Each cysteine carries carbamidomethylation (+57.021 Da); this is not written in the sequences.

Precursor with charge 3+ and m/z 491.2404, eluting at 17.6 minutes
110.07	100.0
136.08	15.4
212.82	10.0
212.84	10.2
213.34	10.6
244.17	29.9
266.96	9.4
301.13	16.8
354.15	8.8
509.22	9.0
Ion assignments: 244.17 is y2; 301.13 is b2; 509.22 is b4; 354.15 is b3-H2O; 110.07 is Imm-H; 136.08 is Imm-Y
Possible identities:
* HYAHIGTGNYNPK 90%
PTMs: none
Molecular formula: C66H94N20O19
Precursor error: -0.7 ppm
Bonds covered: 3 of 12
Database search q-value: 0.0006
Precursor neutral mass: 1470.699 Da

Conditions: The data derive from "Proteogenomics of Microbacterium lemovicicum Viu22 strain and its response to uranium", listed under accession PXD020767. The biological source of the sample is Microbacterium sp. LEw-1055. Conditions of this sample: strain: Viu22. Proteins were digested with trypsin. The mass spectrometer was Q Exactive HF.